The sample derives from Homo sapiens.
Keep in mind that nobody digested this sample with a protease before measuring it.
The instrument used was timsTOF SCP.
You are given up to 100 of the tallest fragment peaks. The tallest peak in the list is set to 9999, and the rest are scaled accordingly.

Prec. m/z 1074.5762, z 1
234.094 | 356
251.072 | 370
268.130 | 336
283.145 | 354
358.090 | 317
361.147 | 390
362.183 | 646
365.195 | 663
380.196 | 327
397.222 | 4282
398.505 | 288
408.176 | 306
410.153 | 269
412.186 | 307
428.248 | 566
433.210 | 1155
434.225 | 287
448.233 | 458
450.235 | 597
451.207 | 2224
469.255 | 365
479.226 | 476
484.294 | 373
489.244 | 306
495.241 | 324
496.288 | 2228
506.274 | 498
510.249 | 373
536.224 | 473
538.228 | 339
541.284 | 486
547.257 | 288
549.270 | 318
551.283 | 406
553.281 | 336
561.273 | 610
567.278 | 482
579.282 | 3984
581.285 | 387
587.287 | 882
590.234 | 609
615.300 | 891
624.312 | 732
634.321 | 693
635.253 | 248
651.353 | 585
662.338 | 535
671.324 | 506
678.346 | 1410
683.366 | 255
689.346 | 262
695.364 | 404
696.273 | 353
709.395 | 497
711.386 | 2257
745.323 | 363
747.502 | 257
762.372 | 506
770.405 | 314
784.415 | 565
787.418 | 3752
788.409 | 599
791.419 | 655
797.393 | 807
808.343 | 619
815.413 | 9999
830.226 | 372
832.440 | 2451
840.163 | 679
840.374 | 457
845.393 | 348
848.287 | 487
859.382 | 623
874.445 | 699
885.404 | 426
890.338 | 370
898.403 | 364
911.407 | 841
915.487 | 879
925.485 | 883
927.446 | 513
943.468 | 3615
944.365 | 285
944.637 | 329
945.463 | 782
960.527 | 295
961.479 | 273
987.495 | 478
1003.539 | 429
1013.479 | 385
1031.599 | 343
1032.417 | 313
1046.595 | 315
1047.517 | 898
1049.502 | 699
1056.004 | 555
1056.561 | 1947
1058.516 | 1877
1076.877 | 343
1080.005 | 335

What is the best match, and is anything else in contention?
SLYSQVHQI
Confidence: almost certain, 99%

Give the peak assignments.
y3 = 397.222 | y4 = 496.288 | y6 = 711.386 | y7 = 874.445 | b5 = 579.282 | b6 = 678.346 | b7 = 815.413 | b8 = 943.468 | b4-H2O = 433.210 | b5-H2O = 561.273 | b7-H2O = 797.393 | a5 = 551.283 | a7 = 787.418 | prec-H2O = 1056.561 | int QVH = 365.195 | a7 iso1 = 788.409

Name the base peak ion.
At m/z 815.413 the ion is b7, which denotes the first 7 residues (SLYSQVH), charge 1+.